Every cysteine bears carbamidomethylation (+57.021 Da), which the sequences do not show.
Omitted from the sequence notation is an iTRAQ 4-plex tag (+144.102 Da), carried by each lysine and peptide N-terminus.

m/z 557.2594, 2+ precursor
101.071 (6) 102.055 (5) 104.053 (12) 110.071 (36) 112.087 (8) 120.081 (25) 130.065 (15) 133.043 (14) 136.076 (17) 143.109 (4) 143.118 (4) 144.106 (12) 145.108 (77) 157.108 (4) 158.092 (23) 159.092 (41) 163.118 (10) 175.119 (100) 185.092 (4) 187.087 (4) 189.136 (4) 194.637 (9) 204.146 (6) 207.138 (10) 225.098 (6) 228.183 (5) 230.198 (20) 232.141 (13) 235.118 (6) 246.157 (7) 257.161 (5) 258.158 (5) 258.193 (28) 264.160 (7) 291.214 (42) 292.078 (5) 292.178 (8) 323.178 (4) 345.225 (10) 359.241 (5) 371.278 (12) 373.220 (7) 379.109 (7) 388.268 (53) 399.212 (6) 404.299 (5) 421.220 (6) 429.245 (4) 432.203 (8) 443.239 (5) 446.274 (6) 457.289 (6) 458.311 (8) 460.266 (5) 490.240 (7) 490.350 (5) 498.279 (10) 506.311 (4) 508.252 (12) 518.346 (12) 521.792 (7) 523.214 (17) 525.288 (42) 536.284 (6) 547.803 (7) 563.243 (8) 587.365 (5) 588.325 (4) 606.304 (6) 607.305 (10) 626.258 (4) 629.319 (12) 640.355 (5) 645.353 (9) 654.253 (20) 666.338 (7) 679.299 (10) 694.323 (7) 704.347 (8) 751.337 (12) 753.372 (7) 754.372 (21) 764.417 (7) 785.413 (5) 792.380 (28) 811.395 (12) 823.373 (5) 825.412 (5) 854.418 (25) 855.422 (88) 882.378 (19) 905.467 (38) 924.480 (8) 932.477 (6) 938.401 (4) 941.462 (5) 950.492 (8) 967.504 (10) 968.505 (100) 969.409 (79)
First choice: SMCMWVR (0.99)
Mods: only the fixed ones
Chemical formula: C44[13C]3H76N13[15N]O11S3
Explained intensity: 26%
Cleavages seen: 5 of 6
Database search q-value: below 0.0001
Precursor neutral mass: 1112.504 Da
Explained peaks: y1 175.119, y3 460.266, y5 751.337, y6 882.378, b1 232.141, b3 523.214, b4 654.253, y1-H2O 157.108, y1-NH3 158.092, y2-NH3 257.161, y3-NH3 443.239, a1 204.146, a4 626.258, immonium M 104.053, immonium R-NH3 112.087, immonium C(cam) 133.043, immonium W 159.092, whole tag 145.108

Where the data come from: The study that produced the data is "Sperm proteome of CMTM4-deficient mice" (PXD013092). The specimen is from Mus musculus. Recorded for this sample: material: sperm; itraq mix: Cmtm4 knockout and wild type. Digested with trypsin. The spectra were recorded on Q Exactive.